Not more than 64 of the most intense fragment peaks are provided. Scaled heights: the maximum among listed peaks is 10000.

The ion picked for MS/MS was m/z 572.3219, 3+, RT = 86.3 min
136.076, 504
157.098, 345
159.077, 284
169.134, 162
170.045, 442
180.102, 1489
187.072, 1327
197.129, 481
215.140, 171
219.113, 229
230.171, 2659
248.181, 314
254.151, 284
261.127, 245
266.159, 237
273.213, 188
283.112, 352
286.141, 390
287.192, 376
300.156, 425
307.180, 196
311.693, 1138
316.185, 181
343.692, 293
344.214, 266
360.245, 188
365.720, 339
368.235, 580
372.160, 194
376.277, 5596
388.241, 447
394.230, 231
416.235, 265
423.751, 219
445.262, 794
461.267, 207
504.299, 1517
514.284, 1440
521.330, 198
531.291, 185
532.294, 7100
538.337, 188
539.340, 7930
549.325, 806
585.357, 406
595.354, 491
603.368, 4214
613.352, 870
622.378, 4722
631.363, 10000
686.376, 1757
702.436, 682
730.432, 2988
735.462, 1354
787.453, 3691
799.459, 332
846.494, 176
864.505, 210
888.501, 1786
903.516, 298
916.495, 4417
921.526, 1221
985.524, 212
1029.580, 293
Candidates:
1. (tmt)-GTGSVVGELM(ox)YK(tmt) (99%)
Chemical formula: C70[13C]8H129N15[15N]2O23S | Calculated monoisotopic mass: 1713.9377 Da | Share of listed intensity explained: 88% | Source protein: Electrogenic aspartate/glutamate antiporter SLC25A12, mitochondrial (Slc25a12, Q8BH59) | Neutral mass: 1713.944 Da | Order not fixed by the main ion series: none
Ions assigned:
y1 376.277
y2 539.340
y3 686.376
y3^2 343.692
y4 799.459
y6 985.524
b1 287.192
b2 388.241
b3 445.262
b4 532.294
b5 631.363
b6 730.432
b7 787.453
b8 916.495
b9 1029.580
y2-H2O 521.330
y3-CH4SO 622.378
y3-CH4SO^2 311.693
y4-CH4SO 735.462
y5-CH4SO 864.505
y6-CH4SO 921.526
b4-H2O 514.284
b5-H2O 613.352
a2 360.245
a4 504.299
a5 603.368
a6 702.436
a8 888.501
internal VG 157.098
internal TG 159.077
internal GE 187.072
internal LM(ox) 261.127
internal VGE 286.141
internal GEL 300.156
immonium Y 136.076
cleaved tag 230.171

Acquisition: The biological material was derived from Mus musculus. Experimental condition: material: spinal cord, Triton X-100 insoluble fraction; extract: 0.5% Triton X-100 insoluble fraction. The enzyme used for digestion was trypsin. Instrument of acquisition: Orbitrap Fusion Lumos.